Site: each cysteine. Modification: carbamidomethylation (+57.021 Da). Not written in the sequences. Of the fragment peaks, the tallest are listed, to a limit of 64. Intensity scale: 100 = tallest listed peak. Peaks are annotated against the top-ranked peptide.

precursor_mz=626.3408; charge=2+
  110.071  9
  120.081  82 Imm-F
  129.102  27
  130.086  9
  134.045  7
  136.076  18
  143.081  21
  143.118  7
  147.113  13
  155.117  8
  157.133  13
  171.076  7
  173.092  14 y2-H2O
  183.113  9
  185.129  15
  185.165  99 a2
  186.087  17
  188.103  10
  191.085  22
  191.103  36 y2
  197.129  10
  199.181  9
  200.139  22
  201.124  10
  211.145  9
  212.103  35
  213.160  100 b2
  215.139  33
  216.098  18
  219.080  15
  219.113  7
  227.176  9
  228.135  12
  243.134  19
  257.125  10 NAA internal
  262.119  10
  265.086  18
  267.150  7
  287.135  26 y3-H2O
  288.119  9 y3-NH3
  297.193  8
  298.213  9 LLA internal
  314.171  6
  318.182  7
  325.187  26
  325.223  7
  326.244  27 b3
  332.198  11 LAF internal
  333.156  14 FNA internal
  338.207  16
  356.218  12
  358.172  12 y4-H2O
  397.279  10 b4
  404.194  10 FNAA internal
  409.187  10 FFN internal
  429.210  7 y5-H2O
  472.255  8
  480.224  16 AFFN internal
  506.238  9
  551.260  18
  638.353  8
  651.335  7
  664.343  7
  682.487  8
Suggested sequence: VLLAFFNAANTA [65%]

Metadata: For digestion, trypsin was used. Recorded with HCD fragmentation (instrument: Orbitrap Exploris 480).